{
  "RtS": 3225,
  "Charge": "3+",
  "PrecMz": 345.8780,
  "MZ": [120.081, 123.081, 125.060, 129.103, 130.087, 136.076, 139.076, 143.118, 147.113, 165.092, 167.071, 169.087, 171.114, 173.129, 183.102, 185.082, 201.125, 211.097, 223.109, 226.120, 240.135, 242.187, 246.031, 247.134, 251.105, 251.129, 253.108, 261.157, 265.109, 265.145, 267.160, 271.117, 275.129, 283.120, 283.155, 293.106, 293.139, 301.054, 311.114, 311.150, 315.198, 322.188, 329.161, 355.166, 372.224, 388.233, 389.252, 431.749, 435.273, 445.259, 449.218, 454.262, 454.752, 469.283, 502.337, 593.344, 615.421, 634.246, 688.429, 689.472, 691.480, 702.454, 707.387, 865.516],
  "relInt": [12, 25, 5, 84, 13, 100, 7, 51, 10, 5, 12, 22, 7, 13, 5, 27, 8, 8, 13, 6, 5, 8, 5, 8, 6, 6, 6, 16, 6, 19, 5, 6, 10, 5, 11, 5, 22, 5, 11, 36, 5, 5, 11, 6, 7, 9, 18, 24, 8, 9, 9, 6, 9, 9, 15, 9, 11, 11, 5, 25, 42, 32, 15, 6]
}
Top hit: AVYSLIKNK
Confidence: 99%
Modified residues: none
Chemical formula: C48H82N12O13
Cleavages seen: 7 of 8
Protein: 5'-AMP-activated protein kinase subunit gamma-2 (PRKAG2, Q9UGJ0)
Neutral mass: 1034.612 Da
Residues whose order the peaks leave open: A1-V2
Peak annotations:
147.113 y1
261.157 y2
389.252 y3
502.337 y4
615.421 y5
702.454 y6
865.516 y7
171.114 b2
445.259 b8 2+
129.103 y1-H2O
130.087 y1-NH3
372.224 y3-NH3
143.118 a2
136.076 Imm-Y

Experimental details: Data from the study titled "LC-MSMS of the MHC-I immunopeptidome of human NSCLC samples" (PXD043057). Organism(s): Homo sapiens. Recorded for this sample: material: lung tumor tissue; clinical group: non-small cell lung carcinoma; extract: MHC class I immunoprecipitation (W6/32), eluted peptides. The peptides under study were measured in the absence of a protease digestion step. The instrument was orbitrap.